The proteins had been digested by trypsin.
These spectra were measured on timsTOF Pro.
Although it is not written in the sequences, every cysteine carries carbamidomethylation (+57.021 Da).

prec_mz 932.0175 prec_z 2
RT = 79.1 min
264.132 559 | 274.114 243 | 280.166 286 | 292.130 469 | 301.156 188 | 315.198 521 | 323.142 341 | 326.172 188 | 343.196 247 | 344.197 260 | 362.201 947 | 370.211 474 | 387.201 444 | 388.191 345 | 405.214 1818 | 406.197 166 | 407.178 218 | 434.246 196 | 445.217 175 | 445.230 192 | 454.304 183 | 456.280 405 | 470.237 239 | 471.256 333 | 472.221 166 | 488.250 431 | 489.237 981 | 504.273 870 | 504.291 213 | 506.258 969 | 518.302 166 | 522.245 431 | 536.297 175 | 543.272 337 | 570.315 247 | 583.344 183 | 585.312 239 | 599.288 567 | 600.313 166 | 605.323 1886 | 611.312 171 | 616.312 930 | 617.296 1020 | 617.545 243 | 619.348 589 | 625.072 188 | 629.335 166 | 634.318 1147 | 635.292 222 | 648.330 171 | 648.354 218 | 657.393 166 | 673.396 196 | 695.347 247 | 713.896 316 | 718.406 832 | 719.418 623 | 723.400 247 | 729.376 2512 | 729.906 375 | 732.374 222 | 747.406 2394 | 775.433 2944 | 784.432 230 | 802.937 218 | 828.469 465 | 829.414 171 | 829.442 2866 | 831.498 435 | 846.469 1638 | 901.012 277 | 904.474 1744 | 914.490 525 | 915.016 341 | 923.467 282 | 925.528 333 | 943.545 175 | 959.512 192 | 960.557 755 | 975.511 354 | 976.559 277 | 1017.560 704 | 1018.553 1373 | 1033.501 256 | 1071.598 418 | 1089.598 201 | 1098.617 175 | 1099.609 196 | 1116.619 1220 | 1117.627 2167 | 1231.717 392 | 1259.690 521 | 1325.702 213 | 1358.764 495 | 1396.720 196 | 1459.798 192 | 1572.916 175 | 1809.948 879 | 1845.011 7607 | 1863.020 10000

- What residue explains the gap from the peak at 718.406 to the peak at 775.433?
  Delta = 57.027; match: glycine (G) (residue mass 57.021).

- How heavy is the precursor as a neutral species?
  From (m/z − 1.00728) × 2 we get 1862.020 Da.

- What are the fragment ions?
  264.132: a2, 274.114: b2-H2O, 292.130: b2, 343.196: int LTQ, 344.197: y4-H2O, 362.201: y4, 387.201: b3-H2O, 388.191: b3-NH3, 405.214: b3, 454.304: int QIVI, 456.280: int LTQI, 488.250: b4-H2O, 489.237: b4-NH3, 504.273: y6, 506.258: b4, 605.323: y7, 616.312: b5-H2O, 617.296: b5-NH3, 634.318: b5, 718.406: y8, 729.906: y15²⁺, 747.406: b6, 775.433: y9, 828.469: b7-H2O, 829.442: b7-NH3, 846.469: b7, 904.474: y10, 1017.560: y11, 1098.617: y12-H2O, 1099.609: y12-NH3, 1116.619: y12, 1863.020: p

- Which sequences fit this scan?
  QYLTQIVIEGITAAGGTK 0.99

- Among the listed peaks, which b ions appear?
  b2, b3, b4, b5, b6 and b7.